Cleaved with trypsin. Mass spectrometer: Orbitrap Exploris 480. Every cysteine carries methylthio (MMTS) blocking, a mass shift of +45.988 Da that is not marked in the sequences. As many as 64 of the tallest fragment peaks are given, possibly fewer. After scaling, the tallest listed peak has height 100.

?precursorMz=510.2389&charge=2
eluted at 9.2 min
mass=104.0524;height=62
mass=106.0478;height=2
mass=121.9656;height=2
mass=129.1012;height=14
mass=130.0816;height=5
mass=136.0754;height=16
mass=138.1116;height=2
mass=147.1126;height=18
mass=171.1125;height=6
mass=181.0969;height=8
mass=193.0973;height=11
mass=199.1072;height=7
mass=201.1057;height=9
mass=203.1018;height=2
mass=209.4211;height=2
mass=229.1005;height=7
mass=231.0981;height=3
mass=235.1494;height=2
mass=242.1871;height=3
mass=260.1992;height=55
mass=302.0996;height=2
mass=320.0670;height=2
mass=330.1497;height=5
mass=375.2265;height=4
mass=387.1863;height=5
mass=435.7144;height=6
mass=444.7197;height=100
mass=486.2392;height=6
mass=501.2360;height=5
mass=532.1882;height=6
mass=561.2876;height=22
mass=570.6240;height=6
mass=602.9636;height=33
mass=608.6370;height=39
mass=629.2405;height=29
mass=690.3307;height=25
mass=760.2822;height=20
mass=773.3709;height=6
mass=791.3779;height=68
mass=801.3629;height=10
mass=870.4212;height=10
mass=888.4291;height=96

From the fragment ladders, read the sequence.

The uncharged mass of the precursor at m/z 510.2389 (2+) is 1018.463 Da.

y ladder as read from the C-terminus, with water plus a proton (19.018) as the base:
y1 147.1126: +128.0948 = K
y2 260.1992: +113.0866 = L/I
y3 375.2265: +115.0273 = D
y? 561.2876: +186.0611 = tentatively W, or A + D, or E + G, order unknown
y? 690.3307: +129.0431 = E
y? 791.3779: +101.0472 = T
y? 888.4291: +97.0512 = P
Mass difference, last y ion to MH+: 131.04 = M

Beginning at a proton (1.007), read the b ions from the N-terminus:
b2 229.1005: +228.0932 = tentatively D + L/I, or E + V, or M + P, or N + N, order unknown
b3 330.1497: +101.0492 = T
b? 760.2822: +430.1325 = a gap, not read here
What is left from the last b ion to MH+ less water: 241.18 = tentatively K + L/I, order unknown

So far the sequence reads MPTE[gap 186.0611]DLK, with masses in place of the unread parts. Leu and Ile weigh the same, so both are written L.

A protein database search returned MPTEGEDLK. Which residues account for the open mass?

186.0611 = GE (calculated 186.064)
Its calculated mass is 1018.464 Da, and the precursor gives 1018.463.

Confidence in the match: 0.99
Labelled peaks: 104.05 (immonium M) | 129.10 (y1-H2O) | 147.11 (y1) | 171.11 (int(PT-CO)) | 181.10 (int(PT-H2O)) | 199.11 (int(PT)) | 201.11 (a2) | 203.10 (int(TE-CO)) | 229.10 (b2) | 231.10 (int(TE)) | 242.19 (y2-H2O) | 260.20 (y2) | 302.10 (int(GED)) | 330.15 (b3) | 375.23 (y3) | 387.19 (y7-H2O^2) | 435.71 (y8-H2O^2) | 444.72 (y8^2) | 501.24 (prec-H2O^2) | 561.29 (y5) | 629.24 (int(PTEGED)) | 690.33 (y6) | 760.28 (b7) | 773.37 (y7-H2O) | 791.38 (y7) | 870.42 (y8-H2O) | 888.43 (y8)